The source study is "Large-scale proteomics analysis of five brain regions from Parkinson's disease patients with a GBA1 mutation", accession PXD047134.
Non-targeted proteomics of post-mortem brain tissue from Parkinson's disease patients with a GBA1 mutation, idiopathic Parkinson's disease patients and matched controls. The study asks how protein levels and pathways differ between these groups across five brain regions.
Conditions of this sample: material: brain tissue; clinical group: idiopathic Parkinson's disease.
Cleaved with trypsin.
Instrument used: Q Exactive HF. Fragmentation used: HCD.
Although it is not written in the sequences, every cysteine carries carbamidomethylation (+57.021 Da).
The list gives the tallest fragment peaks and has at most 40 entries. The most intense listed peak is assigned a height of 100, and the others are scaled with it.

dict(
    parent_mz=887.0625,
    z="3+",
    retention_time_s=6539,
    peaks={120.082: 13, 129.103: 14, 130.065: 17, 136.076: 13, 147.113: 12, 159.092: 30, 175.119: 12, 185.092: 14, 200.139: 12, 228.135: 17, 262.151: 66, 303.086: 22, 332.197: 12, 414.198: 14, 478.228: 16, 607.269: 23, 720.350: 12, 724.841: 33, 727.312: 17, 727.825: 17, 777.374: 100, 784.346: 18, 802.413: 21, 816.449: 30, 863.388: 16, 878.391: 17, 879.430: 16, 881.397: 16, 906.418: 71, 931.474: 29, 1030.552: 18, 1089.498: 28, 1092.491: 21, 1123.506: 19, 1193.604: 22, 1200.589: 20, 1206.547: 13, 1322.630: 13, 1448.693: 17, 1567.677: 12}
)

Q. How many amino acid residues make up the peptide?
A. 23 amino acid residues.

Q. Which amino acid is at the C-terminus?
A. Arginine, i.e. R.

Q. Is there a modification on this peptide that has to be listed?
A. Modifications to report: none.

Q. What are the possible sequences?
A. PSTQPRPDSWGEDNWEGLETDSR
Estimated confidence: firm

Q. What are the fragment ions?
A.
175.119  y1
262.151  y2
478.228  y4
607.269  y5
720.350  y6
777.374  y7
906.418  y8
1092.491  y9
1206.547  y10
185.092  b2
414.198  b4
879.430  b8
727.312  b13(2+)
1567.677  b14
784.346  b14(2+)
159.092  imm(W)

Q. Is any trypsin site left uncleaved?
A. Missed cleavages: none.